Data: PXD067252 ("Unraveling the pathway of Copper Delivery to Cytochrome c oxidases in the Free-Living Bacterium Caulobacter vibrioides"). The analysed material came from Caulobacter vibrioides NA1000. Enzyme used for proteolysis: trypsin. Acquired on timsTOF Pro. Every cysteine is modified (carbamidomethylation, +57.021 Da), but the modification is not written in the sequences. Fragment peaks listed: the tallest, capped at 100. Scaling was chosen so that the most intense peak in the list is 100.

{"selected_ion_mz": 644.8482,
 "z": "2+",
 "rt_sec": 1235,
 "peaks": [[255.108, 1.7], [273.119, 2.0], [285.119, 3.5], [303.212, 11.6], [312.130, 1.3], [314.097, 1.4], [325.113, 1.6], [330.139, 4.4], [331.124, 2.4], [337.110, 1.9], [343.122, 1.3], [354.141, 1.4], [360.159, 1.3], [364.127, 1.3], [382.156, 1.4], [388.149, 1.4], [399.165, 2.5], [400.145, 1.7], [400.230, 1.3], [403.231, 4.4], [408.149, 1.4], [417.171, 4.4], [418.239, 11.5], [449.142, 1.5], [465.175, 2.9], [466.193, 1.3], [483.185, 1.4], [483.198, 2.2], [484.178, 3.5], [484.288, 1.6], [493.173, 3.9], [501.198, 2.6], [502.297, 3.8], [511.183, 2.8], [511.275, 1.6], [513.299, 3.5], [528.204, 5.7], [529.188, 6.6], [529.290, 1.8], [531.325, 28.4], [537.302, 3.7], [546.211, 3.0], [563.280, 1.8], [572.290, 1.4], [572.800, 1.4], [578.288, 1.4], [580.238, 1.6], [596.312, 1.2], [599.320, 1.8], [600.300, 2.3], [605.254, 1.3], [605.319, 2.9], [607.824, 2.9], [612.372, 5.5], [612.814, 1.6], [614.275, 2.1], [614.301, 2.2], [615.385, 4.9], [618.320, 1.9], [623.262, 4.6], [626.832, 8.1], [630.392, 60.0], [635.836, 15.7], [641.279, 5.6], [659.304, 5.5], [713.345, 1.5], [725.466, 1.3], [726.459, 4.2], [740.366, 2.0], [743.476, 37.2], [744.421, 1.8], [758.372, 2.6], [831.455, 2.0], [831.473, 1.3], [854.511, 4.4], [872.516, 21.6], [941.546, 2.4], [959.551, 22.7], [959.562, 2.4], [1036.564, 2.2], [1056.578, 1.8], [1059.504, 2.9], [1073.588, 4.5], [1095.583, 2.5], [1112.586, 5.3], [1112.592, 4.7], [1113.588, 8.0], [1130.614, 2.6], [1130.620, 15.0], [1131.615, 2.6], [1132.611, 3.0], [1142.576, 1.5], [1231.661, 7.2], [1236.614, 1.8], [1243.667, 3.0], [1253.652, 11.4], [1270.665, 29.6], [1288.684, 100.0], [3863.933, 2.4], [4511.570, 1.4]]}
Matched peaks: int. TGN-H2O (255.108); int. TGN (273.119); y2+ (303.212); b4-H2O+ (312.130); b4+ (330.139); int. NSE (331.124); b5-H2O+ (399.165); b5-NH3+ (400.145); y3-H2O+ (400.230); b5+ (417.171); y3+ (418.239); int. VLDR (484.288); b6-H2O+ (528.204); b6-NH3+ (529.188); y4+ (531.325); y9++ (537.302); b6+ (546.211); b11-NH3++ (563.280); y11-NH3++ (607.824); y5+ (630.392); prec-H2O++ (635.836); b7-H2O+ (641.279); b7+ (659.304); y6-H2O+ (725.466); y6-NH3+ (726.459); y6+ (743.476); b8+ (758.372); y7-H2O+ (854.511); y7+ (872.516); y8-H2O+ (941.546); y8+ (959.551); y9-NH3+ (1056.578); y9+ (1073.588); y10-H2O+ (1112.592); y10-NH3+ (1113.588); y10+ (1130.614); y10+ isotope (1131.615); y10+ 2nd isotope (1132.611); b11+ (1142.576); y11+ (1231.661); prec+ (1288.684)
Putative peptide: GTGNSEIVLDRK
How sure: high, 99%
Runners-up: none in contention
Modifications: none
Calculated monoisotopic mass: 1287.6783 Da
Matched intensity: 69%
Bonds covered: 11 of 11
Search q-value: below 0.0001
Protein: Transcription termination factor Rho (rho, A0A0H3CG88)
Taxon: Caulobacter vibrioides
Precursor neutral mass: 1287.682 Da